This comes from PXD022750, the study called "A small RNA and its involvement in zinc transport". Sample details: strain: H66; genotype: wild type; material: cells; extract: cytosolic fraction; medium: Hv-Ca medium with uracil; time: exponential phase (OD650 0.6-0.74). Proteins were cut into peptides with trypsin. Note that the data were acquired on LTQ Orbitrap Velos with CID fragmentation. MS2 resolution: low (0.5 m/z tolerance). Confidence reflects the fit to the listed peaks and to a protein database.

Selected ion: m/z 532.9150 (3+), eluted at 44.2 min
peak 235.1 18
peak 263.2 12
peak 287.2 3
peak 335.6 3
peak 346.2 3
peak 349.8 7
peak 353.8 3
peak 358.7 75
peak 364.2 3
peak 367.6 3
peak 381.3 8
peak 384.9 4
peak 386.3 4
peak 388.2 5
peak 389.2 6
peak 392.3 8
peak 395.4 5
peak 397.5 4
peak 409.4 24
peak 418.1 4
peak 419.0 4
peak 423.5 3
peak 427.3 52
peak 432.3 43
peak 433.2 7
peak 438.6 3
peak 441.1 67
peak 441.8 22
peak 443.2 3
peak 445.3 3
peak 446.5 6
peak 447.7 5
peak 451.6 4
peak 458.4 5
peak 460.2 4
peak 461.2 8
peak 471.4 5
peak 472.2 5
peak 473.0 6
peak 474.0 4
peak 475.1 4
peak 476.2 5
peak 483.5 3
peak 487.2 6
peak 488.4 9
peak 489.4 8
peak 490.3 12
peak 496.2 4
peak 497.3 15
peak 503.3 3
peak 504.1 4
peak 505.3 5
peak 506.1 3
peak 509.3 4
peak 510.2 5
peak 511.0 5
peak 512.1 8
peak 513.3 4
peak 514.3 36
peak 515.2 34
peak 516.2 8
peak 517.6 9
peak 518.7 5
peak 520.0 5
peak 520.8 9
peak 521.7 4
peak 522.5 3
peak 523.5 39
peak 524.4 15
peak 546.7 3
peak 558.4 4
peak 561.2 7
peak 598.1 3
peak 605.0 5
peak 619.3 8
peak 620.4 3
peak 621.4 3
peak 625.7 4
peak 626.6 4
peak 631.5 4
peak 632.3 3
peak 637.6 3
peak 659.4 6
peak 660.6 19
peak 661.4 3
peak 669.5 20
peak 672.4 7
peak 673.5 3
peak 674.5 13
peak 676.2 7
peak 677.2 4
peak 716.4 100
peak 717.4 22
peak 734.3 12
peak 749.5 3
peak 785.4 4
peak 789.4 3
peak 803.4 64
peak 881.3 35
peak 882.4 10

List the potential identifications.
SDRDM(+15.99)LFPETVDR (high, 99%)

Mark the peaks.
mz,ion
389.2,y3
490.3,y4
619.3,y5
716.4,y6
358.7,y6^2
432.3,y7^2
734.3,b6
881.3,b7
441.1,b7^2
620.4,y5 iso1
717.4,y6 iso1
882.4,b7 iso1